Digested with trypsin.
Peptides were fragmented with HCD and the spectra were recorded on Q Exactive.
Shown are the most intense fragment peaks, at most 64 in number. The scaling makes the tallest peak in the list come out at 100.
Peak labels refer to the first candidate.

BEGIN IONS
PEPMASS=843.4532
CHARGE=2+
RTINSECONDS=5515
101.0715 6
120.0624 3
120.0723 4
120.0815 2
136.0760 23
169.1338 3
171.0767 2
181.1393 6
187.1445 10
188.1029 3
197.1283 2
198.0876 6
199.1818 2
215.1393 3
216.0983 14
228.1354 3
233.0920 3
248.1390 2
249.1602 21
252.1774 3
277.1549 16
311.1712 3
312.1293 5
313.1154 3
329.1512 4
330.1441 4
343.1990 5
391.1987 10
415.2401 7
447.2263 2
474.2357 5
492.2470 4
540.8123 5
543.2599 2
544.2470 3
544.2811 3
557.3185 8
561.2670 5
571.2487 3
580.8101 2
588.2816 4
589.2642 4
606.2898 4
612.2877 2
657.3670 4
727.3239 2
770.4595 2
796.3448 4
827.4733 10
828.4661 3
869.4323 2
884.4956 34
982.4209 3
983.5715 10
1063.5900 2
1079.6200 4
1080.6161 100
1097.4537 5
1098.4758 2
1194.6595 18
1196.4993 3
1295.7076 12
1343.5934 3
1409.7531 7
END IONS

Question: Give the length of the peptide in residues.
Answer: The peptide has 15 residues.

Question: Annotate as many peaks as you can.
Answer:
ion	m/z
y(10)	1080.62
y(8)	884.50
imm Y	136.08
a(2)	249.16
y(11)	1194.66
b(2)	277.15
int. NT	216.10
y(12)	1295.71
b(3)	391.20
y(9)	983.57
y(7)	827.47
y(3)	415.24
y(13)	1409.75
int. NT-H2O	198.09
y(1)	181.14
y(10)^2	540.81
b(4)-H2O	474.24
int. NTN-H2O	312.13
b(5)-NH3	589.26
y(5)	657.37
b(5)-H2O	588.28
b(5)	606.29
int. NTN	330.14
b(4)	492.25
int. NPV	311.17
int. LN	228.14
int. PV-CO	169.13
y(4)	544.28
int. NT-CO	188.10
y(2)	252.18
y(6)	770.46
int. PV	197.13
y(10)-NH3	1063.59

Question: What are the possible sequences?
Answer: YLNTNPVGGLLEYAR(+6)
Chance of being right: 99%
Runners-up: none

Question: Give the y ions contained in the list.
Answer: y1, y2, y3, y4, y5, y6, y7, y8, y9, y10, y11, y12 and y13.